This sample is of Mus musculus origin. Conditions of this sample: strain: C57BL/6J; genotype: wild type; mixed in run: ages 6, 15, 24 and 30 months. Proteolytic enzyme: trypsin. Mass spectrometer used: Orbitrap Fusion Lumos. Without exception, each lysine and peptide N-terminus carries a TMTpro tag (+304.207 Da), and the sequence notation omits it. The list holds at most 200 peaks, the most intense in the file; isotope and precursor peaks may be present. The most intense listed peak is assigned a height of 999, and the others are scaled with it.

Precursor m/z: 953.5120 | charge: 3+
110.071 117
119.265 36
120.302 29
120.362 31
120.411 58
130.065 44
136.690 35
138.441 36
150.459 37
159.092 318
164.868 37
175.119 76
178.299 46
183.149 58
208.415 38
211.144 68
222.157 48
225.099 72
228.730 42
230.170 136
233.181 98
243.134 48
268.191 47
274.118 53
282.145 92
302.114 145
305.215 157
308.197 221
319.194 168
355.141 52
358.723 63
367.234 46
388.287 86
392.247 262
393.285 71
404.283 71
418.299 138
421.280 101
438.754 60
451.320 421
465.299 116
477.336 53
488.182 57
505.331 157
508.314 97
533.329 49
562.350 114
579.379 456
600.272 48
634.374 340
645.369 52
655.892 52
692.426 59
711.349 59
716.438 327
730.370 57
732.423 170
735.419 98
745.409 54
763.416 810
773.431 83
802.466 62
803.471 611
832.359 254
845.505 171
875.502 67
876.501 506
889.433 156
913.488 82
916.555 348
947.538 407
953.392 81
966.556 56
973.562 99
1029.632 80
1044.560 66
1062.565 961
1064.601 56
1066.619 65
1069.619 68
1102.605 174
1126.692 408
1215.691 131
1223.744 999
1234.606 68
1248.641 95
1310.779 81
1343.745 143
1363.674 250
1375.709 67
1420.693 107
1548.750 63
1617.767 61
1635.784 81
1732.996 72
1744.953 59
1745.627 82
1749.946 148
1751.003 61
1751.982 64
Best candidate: SIEELADWDGQSPPIISHQK (very strong)
Elemental formula: C115[13C]14H202N28[15N]4O40; Theoretical neutral mass: 2857.5107 Da; Mass error: +1.2 ppm; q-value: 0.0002; Taxon: Mus musculus
Peak assignments: {"110.07": "Imm-H", "159.09": "Imm-W", "183.15": "int PI-CO", "211.14": "int PI", "225.10": "int SH", "243.13": "int IE", "274.12": "int DW-CO", "282.15": "int SPP", "302.11": "int DW", "305.22": "tag ion", "308.20": "int PPI", "358.72": "y3^2", "392.25": "b1", "421.28": "int PPII", "451.32": "y1", "477.34": "a2", "488.18": "int ADWD", "505.33": "b2", "508.31": "int PPIIS", "562.35": "y2-NH3", "579.38": "y2", "634.37": "b3", "645.37": "int PPIISH", "655.89": "y9^2", "716.44": "y3", "735.42": "a4", "745.41": "b4-H2O", "763.42": "b4", "803.47": "y4", "876.50": "b5", "916.56": "y5", "947.54": "b6", "1029.63": "y6", "1044.56": "b7-H2O", "1062.57": "b7", "1126.69": "y7", "1223.74": "y8", "1248.64": "b8", "1310.78": "y9", "1363.67": "b9", "1420.69": "b10", "1548.75": "b11", "1617.77": "b12-H2O", "1635.78": "b12"}